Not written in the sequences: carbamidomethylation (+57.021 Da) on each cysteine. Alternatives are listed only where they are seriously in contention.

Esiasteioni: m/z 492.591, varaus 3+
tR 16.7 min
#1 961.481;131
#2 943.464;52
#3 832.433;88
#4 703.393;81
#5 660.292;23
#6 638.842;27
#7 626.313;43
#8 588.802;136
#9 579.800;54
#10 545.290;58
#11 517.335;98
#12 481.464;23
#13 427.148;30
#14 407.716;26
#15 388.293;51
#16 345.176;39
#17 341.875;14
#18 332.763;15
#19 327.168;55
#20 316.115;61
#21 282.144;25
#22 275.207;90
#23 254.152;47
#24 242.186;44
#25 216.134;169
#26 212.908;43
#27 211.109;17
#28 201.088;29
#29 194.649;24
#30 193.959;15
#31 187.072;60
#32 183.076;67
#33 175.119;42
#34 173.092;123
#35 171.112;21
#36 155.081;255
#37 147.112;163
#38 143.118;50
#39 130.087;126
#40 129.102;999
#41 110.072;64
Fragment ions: [(129.102, "y1-H2O"), (216.134, "int. SK"), (147.112, "y1"), (588.802, "y10++"), (961.481, "y8"), (130.087, "y1-NH3"), (173.092, "a2"), (517.335, "y4"), (275.207, "y2"), (832.433, "y7"), (703.393, "y6"), (183.076, "b2-H2O"), (316.115, "int. EEG"), (187.072, "int. EG"), (545.290, "y9++"), (327.168, "int. SKE-H2O"), (579.800, "y10-H2O++"), (943.464, "y8-H2O"), (388.293, "y3"), (143.118, "int. AV-CO"), (242.186, "int. LK"), (626.313, "b6-H2O"), (345.176, "int. SKE"), (201.088, "b2"), (407.716, "y7-H2O++"), (282.144, "b3-H2O"), (194.649, "y3++"), (171.112, "int. AV")]
Call: EAVSKEEGEELKK
Confidence in the match: confident, 99%
Lower-ranked matches: -
Molecular formula: C62H106N16O25
Intensity explained: 83%
Protein: Large ribosomal subunit protein bL12 (rplL, S7WFN4)
Residues: 99-111
Organism: Acinetobacter junii
Measured neutral mass: 1474.751 Da
Stretches of unproven order: E1-A2, G8-E9

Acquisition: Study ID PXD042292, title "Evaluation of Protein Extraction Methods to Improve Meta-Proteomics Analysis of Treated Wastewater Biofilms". The study compares protein extraction methods for metaproteomics of reclaimed water biofilms. Six methods (B-PER, RIPA, PreOmics, SDS, AllPrep, Urea) were tested on a mixed culture of four bacteria, and the best four were then applied to non-chlorinated and chlorinated treated wastewater effluent biofilms. Protein digestion was performed with trypsin. Spectrometer: Q Exactive HF.